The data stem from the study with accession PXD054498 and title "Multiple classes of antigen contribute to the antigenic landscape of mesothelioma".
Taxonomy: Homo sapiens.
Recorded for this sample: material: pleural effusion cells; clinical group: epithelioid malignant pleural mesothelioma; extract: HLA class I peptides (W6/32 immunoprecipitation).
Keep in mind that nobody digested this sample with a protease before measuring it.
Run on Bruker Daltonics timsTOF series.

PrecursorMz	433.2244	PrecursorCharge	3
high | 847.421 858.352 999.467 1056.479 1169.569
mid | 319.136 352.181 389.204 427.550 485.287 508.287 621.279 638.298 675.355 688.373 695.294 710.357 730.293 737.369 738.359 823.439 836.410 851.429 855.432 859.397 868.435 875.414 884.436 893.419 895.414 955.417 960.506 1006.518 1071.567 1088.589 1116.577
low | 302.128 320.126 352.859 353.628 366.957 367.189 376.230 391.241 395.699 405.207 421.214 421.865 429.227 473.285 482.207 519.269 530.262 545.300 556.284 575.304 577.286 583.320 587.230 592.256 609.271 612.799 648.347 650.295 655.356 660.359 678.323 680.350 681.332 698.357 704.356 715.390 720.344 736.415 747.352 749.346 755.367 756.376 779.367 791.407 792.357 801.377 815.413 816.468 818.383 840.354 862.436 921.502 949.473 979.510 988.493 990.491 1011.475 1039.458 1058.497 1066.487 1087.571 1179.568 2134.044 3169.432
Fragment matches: y2 319.136; GDF internal 320.126; parent-NH3+++ 427.550; y3 482.207; y4-NH3 621.279; y4 638.298; b6 660.359; y5-NH3 720.344; y5 737.369; b7 816.468; y6 884.436; b8 979.510; y7 999.467; y8-NH3 1039.458; y8 1056.479; a9 1088.589; b9 1116.577; y9 1169.569
Putative peptide: KLGDFVRYHY [99%]
PTMs: none
Chemical formula: C62H88N16O15
Monoisotopic mass: 1296.6615 Da
Matched intensity: 33%
Bonds covered: 9 of 9
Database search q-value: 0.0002
Protein match: Peptidyl-prolyl cis-trans isomerase FKBP10 (FKBP10, Q96AY3)
Location: 397-406
Measured neutral mass: 1296.651 Da